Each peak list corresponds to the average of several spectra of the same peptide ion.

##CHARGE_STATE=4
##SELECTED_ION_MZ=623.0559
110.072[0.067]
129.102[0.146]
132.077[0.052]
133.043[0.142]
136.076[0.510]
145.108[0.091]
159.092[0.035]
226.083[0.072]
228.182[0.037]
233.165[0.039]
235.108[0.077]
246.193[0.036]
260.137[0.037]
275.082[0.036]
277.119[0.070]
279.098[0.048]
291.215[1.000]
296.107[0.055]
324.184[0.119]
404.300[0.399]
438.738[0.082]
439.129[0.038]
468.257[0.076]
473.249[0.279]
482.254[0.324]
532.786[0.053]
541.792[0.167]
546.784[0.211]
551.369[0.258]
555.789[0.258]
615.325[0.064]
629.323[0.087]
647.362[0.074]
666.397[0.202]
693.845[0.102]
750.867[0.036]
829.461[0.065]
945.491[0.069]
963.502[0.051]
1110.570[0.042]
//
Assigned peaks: 291.215 [y1] | 136.076 [immonium Y] | 404.300 [y2] | 482.254 [b7^2] | 473.249 [b7-H2O^2] | 551.369 [y3] | 555.789 [b8^2] | 546.784 [b8-H2O^2] | 666.397 [y4] | 133.043 [immonium C(cam)] | 324.184 [b3^2] | 693.845 [b10^2] | 145.108 [whole tag] | 629.323 [b9^2] | 438.738 [b6^2] | 235.108 [int SF] | 647.362 [b3] | 277.119 [int FE] | 945.491 [b7-H2O] | 829.461 [y5] | 963.502 [b7] | 279.098 [int YD] | 1110.570 [b8] | 439.129 [int C(+57.02)YD] | 260.137 [b1] | 750.867 [b11^2] | 275.082 [int NC(+57.02)]
Best match: (+144.10)-DK(+144.10)DATGSFFENC(+57.02)YDFIK(+144.10) (prob. 99%)
PTMs: an iTRAQ 4-plex tag on the N-terminus, an iTRAQ 4-plex tag on K2, carbamidomethylation on C12 and an iTRAQ 4-plex tag on K17; Formula: C104[13C]9H165N24[15N]3O34S; Monoisotopic mass: 2488.1946 Da

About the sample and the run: The sample under study is from Plasmodium falciparum. For these spectra the fragmentation method was HCD.